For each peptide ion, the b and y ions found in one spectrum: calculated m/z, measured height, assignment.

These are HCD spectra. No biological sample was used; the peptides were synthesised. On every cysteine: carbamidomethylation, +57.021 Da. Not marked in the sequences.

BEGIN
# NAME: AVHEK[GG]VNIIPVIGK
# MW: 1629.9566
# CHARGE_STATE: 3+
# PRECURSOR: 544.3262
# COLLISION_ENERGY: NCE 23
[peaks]
171.11/10 b2
204.13/30 y2
257.17/100 y5²⁺
308.17/20 b3
313.72/40 y6²⁺
317.22/40 y3
389.71/120 b6²⁺
416.29/10 y4
427.28/20 y8²⁺
437.21/10 b4
446.74/120 b7²⁺
503.28/470 b8²⁺
513.34/999 y5
559.82/390 b9²⁺
626.42/280 y6
657.88/20 b11²⁺
679.35/20 b5
714.42/10 b12²⁺
730.93/70 y12²⁺
739.51/110 y7
778.42/90 b6
853.55/130 y8
892.46/50 b7
1005.55/120 b8
1118.63/30 b9
END

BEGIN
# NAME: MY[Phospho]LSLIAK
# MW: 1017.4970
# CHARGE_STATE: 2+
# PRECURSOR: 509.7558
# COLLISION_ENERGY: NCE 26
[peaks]
147.11/340 y1
218.15/500 y2
331.23/190 y3
375.08/859 b2
444.32/100 y4
488.16/250 b3
531.35/370 y5
575.19/150 b4
644.43/999 y6
688.28/250 b5
801.36/100 b6
872.40/20 b7
887.46/869 y7
END

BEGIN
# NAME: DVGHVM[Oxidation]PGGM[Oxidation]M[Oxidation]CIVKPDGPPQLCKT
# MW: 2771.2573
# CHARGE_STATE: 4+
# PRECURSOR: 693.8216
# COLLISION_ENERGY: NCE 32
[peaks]
120.07/260 y1
215.10/110 b2
248.16/330 y2
328.15/110 b6²⁺
373.70/50 y6²⁺
376.67/40 b7²⁺
405.18/150 b8²⁺
408.19/300 y3
409.18/390 b4
422.22/150 y7²⁺
433.69/430 b9²⁺
507.21/250 b10²⁺
508.25/460 b5
521.28/200 y4
556.77/220 y10²⁺
580.73/100 b11²⁺
620.82/330 y11²⁺
649.33/60 y5
655.29/999 b6
670.36/110 y12²⁺
706.67/80 y19³⁺
726.90/130 y13²⁺
746.39/649 y6
806.91/190 y14²⁺
843.44/170 y7
866.38/360 b9
880.43/160 y15²⁺
900.46/250 y8
1013.42/110 b10
1059.50/90 y19²⁺
1112.54/460 y10
1240.64/50 y11
END

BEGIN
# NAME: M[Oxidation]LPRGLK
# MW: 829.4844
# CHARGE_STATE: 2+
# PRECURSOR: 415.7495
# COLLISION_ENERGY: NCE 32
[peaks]
147.11/100 y1
261.13/60 b2
285.69/100 y5²⁺
317.22/20 y3
342.23/20 y6²⁺
473.32/20 y4
570.37/999 y5
683.46/70 y6
684.39/80 b6
END

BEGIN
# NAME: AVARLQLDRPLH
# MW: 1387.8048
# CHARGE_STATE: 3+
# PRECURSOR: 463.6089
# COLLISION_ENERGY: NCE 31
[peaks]
156.08/330 y1
171.11/90 b2
242.15/20 b3
261.66/60 y4²⁺
269.16/10 y2
366.21/30 y3
398.25/10 b4
496.29/20 y8²⁺
511.34/10 b5
512.31/70 b9²⁺
522.31/40 y4
560.83/50 b10²⁺
574.34/40 y9²⁺
609.86/999 y10²⁺
617.37/300 b11²⁺
637.34/70 y5
639.39/40 b6
659.39/340 y11²⁺
750.43/60 y6
867.50/50 b8
878.48/20 y7
991.57/20 y8
END

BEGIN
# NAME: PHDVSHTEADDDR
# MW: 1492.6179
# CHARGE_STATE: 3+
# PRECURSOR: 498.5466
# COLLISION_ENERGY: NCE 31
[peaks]
175.12/500 y1
235.12/978 b2
290.15/999 y2
337.16/312 b6²⁺
350.15/83 b3
387.68/167 b7²⁺
405.17/239 y3
452.20/177 b8²⁺
479.70/156 y8²⁺
520.20/250 y4
523.21/208 y9²⁺
536.25/177 b5
545.23/83 b10²⁺
572.75/135 y10²⁺
591.24/750 y5
602.75/198 b11²⁺
630.26/843 y11²⁺
673.31/83 b6
698.79/718 y12²⁺
720.28/447 y6
821.33/760 y7
958.39/94 y8
END